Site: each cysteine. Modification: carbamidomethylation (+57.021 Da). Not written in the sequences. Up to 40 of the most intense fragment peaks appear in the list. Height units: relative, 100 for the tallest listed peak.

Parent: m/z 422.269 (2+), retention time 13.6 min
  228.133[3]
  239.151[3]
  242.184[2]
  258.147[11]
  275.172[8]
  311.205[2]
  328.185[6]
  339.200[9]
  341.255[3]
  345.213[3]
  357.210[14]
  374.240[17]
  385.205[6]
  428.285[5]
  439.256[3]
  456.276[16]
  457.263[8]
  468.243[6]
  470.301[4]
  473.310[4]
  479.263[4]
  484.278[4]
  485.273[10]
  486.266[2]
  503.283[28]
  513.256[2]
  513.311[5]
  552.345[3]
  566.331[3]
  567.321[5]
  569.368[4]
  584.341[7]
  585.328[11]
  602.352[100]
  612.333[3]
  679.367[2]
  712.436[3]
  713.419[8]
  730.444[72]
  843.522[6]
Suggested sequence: IKVEVQK (good, 95%)
Formula: C38H70N10O11 | Calculated monoisotopic mass: 842.5226 Da | Intensity explained: 76% | Cleavages seen: 5 of 6
Annotated peaks: 228.133 = int. VQ; 242.184 = b2; 258.147 = y2-NH3; 275.172 = y2; 328.185 = int. VEV; 341.255 = b3; 357.210 = y3-NH3; 374.240 = y3; 470.301 = b4; 485.273 = y4-H2O; 503.283 = y4; 552.345 = b5-NH3; 569.368 = b5; 584.341 = y5-H2O; 585.328 = y5-NH3; 602.352 = y5; 712.436 = y6-H2O; 713.419 = y6-NH3; 730.444 = y6

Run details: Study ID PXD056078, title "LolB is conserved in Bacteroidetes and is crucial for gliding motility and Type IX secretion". Organism: Flavobacterium johnsoniae. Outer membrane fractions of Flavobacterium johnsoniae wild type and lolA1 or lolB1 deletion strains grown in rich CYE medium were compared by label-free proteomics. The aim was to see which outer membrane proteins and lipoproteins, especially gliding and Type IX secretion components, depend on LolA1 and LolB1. Peptides were generated by digestion with trypsin. Instrument for these spectra: timsTOF Pro.